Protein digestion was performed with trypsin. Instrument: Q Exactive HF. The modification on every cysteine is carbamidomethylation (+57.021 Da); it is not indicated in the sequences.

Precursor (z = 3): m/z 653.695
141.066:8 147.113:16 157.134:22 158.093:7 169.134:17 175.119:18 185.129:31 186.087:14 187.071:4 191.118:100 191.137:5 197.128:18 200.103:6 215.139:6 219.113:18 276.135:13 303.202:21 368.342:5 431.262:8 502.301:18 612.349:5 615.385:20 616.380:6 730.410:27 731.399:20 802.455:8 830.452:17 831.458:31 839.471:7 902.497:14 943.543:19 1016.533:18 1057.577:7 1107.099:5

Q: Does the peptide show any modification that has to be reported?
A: None to report.

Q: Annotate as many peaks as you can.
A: 147.113 y1, 157.134 AI-28 internal, 158.093 NA-28 internal, 185.129 AI internal, 186.087 NA internal, 191.118 a2, 200.103 AQ internal, 219.113 b2, 276.135 b3, 303.202 y3, 431.262 y4, 502.301 y5, 615.385 y6, 730.410 y7, 802.455 a8, 830.452 b8, 831.458 y8, 902.497 y9, 943.543 b9, 1016.533 y10, 1057.577 b10

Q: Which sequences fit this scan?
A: AFGAIRDVINATDLAQGVK (near certain, 99%)